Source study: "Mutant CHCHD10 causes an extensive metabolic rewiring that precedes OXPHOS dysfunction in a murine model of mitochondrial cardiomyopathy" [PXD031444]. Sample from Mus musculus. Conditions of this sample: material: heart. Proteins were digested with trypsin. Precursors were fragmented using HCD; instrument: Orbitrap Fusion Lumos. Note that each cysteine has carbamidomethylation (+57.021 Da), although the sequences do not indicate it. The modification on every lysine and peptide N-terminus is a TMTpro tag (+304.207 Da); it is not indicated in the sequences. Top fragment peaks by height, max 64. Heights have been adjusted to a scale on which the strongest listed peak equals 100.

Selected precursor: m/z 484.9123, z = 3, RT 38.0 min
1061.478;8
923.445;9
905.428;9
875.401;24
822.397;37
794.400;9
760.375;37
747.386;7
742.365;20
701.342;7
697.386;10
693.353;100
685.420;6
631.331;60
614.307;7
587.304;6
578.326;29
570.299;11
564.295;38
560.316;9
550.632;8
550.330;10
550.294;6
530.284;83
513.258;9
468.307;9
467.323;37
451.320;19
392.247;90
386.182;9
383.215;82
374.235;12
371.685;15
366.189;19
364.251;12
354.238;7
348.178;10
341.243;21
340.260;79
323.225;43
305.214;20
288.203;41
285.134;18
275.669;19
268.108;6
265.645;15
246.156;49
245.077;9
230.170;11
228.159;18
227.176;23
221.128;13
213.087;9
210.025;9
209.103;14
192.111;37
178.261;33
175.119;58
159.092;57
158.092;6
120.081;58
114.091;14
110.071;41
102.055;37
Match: SWN(+0.98)ETFHAR, probability 99%
Modifications: deamidation on N3
Chemical formula: C59[13C]7H94N16[15N]2O19
Calculated monoisotopic mass: 1451.7118 Da
Precursor error: +2.2 ppm
Intensity explained: 67%
Backbone bonds with an ion: 8 of 8
From protein: ATP synthase peripheral stalk subunit d, mitochondrial (Atp5pd, Q9DCX2)
Taxon: Mus musculus
Stretches of unproven order: none
Assignments: 102.055: Imm-E; 110.071: Imm-H; 120.081: Imm-F; 158.092: y1-NH3; 159.092: Imm-W; 175.119: y1; 192.111: y3 2+; 209.103: int. HA; 245.077: int. N(+0.98)E; 246.156: y2; 265.645: y4 2+; 285.134: int. FH; 305.214: cleaved tag; 364.251: a1; 366.189: y3-NH3; 371.685: y6-H2O 2+; 383.215: y3; 386.182: int. TFH; 392.247: b1; 513.258: y4-NH3; 530.284: y4; 550.330: a2; 560.316: b2-H2O; 578.326: b2; 614.307: y5-NH3; 631.331: y5; 693.353: b3; 742.365: y6-H2O; 760.375: y6; 794.400: a4; 822.397: b4; 875.401: y7; 905.428: b5-H2O; 923.445: b5; 1061.478: y8